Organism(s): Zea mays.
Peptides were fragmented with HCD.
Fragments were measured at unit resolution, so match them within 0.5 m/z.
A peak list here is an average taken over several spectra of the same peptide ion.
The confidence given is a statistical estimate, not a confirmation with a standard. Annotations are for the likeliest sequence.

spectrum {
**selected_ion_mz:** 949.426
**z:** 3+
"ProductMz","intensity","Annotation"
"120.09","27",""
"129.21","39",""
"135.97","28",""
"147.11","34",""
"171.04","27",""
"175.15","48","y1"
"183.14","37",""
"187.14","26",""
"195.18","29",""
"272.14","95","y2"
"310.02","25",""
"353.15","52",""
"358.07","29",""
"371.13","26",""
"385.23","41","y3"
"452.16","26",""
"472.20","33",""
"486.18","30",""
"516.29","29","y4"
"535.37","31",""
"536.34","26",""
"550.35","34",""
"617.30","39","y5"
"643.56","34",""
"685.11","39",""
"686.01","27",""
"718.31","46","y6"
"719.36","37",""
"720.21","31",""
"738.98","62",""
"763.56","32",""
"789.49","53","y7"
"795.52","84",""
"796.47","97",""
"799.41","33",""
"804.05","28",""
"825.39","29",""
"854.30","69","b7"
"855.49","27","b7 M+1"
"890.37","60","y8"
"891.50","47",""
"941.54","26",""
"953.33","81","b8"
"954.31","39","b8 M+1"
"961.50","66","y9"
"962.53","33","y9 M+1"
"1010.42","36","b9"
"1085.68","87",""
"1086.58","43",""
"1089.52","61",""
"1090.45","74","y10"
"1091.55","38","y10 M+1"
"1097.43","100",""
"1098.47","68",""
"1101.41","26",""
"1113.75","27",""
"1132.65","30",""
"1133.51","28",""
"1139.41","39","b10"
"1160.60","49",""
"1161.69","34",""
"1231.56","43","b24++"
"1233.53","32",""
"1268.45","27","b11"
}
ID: HEAEEEEVGEETSSAAAQ(deam)ATATTMLPR
Confidence: almost certain, 99%
Monoisotopic mass: 2845.2560 Da; Order not shown by the fragments: H1-E7, T12-A17